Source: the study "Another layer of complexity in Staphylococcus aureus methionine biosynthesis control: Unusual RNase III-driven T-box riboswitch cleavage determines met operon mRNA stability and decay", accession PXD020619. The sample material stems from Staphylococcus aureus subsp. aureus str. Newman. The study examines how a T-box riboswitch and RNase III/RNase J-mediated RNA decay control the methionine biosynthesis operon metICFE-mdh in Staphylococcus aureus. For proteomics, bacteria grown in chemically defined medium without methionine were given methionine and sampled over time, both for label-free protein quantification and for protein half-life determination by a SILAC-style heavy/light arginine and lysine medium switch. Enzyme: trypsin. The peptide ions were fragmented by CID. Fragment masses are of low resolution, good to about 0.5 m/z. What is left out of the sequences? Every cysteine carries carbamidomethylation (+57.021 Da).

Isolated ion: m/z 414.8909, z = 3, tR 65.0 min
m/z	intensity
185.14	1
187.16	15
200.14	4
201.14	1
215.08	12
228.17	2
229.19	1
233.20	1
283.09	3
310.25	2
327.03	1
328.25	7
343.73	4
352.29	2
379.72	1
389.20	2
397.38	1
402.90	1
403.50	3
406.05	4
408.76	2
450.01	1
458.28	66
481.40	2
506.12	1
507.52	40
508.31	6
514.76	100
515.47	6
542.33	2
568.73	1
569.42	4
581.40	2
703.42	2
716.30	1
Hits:
  DVLPDPIHNSK[Label:13C(6)15N(2)] (favoured, 70%)
Explained peaks: y6^2 at 352.29, y8^2 at 458.28, y9^2 at 514.76, b2 at 215.08, b3 at 328.25, a2 at 187.16